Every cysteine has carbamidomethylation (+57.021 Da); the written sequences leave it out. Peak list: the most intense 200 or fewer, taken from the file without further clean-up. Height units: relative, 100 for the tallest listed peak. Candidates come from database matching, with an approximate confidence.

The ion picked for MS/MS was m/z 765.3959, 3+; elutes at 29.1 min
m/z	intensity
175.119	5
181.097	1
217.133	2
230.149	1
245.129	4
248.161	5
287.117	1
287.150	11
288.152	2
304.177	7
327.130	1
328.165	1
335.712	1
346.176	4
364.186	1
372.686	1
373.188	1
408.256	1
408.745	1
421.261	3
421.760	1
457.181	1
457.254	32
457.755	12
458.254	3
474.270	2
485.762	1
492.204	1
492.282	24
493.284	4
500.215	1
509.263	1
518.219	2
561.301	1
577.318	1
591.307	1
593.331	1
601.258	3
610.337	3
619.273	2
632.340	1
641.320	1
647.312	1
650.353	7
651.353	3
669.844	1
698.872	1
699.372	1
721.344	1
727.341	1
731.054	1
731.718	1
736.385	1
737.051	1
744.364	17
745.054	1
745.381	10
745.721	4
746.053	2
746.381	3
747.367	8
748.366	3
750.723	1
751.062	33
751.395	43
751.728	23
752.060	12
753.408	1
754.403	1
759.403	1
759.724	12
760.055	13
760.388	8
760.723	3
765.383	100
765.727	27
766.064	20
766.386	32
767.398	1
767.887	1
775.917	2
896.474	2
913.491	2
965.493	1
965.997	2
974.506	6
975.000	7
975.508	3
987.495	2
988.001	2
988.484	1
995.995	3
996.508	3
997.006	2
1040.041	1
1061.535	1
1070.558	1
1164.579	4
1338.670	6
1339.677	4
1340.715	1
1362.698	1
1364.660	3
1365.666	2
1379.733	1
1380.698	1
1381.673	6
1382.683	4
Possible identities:
1. FRPIRQDGPGGPTK(+43.01)PGTQGER [high]
Elemental formula: C97H156N34O31 | Precursor error: -0.7 ppm | Matched intensity: 28% | Backbone bonds with an ion: 12 of 20 | Organism: Dreissena polymorpha | Order taken from the database: F1-R2, P3-R5, Q6-D7, P9-G11, P12-T13, G16-T17
Ion assignments:
ion	m/z
y1+	175.119
y3++	181.097
y4++	245.129
y6+	647.312
y7+	744.364
y7++	372.686
y14+	1381.673
b2+	304.177
b5++	335.712
b7+	913.491
b7++	457.254
b8++	485.762
b11++	591.307
b13+	1379.733
b14++	775.917
b19++	995.995
y7-NH3+	727.341
y14-NH3+	1364.660
b2-NH3+	287.150
b7-NH3+	896.474
b11-NH3+	1164.579
b13-NH3+	1362.698
b14-NH3++	767.398
b19-NH3++	987.495
p-H2O+++	759.403
p-NH3+++	759.724
int(DGPG)	327.130
b2-NH3+ iso1	288.152
y7++ iso1	373.188
b7++ iso1	457.755
b7++ iso2	458.254
p-NH3+++ iso1	760.055
p-NH3+++ iso2	760.388
p-NH3+++ iso3	760.723
b19-NH3++ iso1	988.001
y14-NH3+ iso1	1365.666
y14+ iso1	1382.683

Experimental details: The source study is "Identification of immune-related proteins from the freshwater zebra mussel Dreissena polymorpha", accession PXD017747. The biological source of the sample is Dreissena polymorpha. Enzyme: trypsin. Instrument used: Q Exactive HF.